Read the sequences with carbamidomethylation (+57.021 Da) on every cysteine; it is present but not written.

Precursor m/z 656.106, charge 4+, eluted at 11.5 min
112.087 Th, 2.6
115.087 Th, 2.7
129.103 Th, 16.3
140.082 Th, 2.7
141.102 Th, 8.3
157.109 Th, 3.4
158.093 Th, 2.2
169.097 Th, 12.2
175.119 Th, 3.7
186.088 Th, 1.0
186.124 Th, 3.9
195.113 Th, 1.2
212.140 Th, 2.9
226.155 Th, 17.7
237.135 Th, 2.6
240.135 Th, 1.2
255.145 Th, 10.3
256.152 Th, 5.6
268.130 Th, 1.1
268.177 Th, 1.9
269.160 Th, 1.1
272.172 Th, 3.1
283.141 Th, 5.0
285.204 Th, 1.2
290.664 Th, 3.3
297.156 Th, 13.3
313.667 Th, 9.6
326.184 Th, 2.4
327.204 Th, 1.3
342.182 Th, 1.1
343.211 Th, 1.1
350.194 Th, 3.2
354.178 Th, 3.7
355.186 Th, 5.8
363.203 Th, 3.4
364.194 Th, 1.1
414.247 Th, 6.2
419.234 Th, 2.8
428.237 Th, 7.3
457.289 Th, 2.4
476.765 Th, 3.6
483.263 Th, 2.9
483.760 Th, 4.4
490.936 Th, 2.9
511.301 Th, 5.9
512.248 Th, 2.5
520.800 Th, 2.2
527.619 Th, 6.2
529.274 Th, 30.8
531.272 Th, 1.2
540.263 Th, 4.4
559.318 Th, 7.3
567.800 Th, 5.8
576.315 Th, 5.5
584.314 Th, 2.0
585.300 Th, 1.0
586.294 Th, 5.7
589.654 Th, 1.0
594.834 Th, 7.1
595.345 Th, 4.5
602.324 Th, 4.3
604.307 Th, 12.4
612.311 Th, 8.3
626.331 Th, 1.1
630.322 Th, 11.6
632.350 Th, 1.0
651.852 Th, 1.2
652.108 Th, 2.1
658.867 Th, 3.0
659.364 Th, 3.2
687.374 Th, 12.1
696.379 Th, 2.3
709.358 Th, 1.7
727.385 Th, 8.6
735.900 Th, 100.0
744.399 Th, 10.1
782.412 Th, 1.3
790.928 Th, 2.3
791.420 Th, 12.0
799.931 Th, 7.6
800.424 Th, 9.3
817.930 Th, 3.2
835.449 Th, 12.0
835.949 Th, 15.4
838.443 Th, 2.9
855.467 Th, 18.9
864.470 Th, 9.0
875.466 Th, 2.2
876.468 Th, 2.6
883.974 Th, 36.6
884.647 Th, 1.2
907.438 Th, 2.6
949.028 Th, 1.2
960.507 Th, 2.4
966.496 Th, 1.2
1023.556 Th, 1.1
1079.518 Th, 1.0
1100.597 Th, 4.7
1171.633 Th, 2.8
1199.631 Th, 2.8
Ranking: {"RKEDTPKPAQPGQAPRPAGGAPAAPR": 0.99}
Mods: none | Monoisotopic mass: 2620.3946 Da | Matched intensity: 75% | Bond coverage: 19 of 25 | Measured neutral mass: 2620.395 Da
Annotated peaks: {"y1": 175.119, "y2": 272.172, "y3": 343.211, "y5": 511.301, "y5^2": 256.152, "y8": 696.379, "y10": 864.470, "y12^2": 559.318, "y13^2": 594.834, "y14^2": 658.867, "y15^2": 687.374, "y16^2": 735.900, "y16^3": 490.936, "y17^2": 799.931, "y18^2": 835.449, "y19^2": 883.974, "y19^3": 589.654, "y20^3": 632.350, "b2": 285.204, "b3": 414.247, "b4": 529.274, "b5": 630.322, "b6^2": 364.194, "b7": 855.467, "b7^2": 428.237, "b8^2": 476.765, "b9": 1023.556, "b10^2": 576.315, "y1-18": 157.109, "y1-17": 158.093, "y2-17": 255.145, "y3-17": 326.184, "y12-17": 1100.597, "y13-17": 1171.633, "y17-17^2": 791.420, "y19-17^2": 875.466, "b2-17": 268.177, "b4-17": 512.248, "b5-18": 612.311, "b6-18": 709.358, "b6-18^2": 355.186, "b7-17": 838.443, "b7-18^2": 419.234, "b10-17^2": 567.800, "a5": 602.324, "prec-17^4": 651.852, "int(PA-28)": 141.102, "int(PA)": 169.097, "int(GQ)": 186.088, "int(PK)": 226.155, "int(APA)": 240.135, "int(QPG)": 283.141, "int(PAQ)": 297.156, "int(TPK)": 327.204, "int(AQPG)": 354.178, "Imm-R-17": 112.087, "prec-17^4 iso1": 652.108, "y14^2 iso1": 659.364, "y18^2 iso1": 835.949}

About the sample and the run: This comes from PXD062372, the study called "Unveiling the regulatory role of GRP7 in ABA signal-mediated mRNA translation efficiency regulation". Sample: Arabidopsis thaliana. The study examines how abscisic acid signalling regulates mRNA translation efficiency in Arabidopsis through the RNA-binding proteins GRP7 and GRP8. In this proteomics part, FLAG-tagged ribosomal protein eL18 was immunoprecipitated from transgenic seedlings to identify ribosome-associated proteins, with wild-type Col-0 seedlings as the negative control. Anti-FLAG immunoprecipitation from three-day-old seedlings; elution in SDS buffer, Coomassie gel, in-gel DTT reduction, iodoacetamide alkylation, trypsin digestion, acetonitrile peptide extraction; nanoLC-MS/MS on Q Exactive. Sample conditions: material: seedlings, 3 days old; strain: Col-0; genotype: pACTIN2::FLAG-eL18y transgenic; extract: anti-FLAG immunoprecipitate; method: in-gel digest, nanoLC-MS/MS Q Exactive. The protease here was trypsin. Fragmentation = HCD.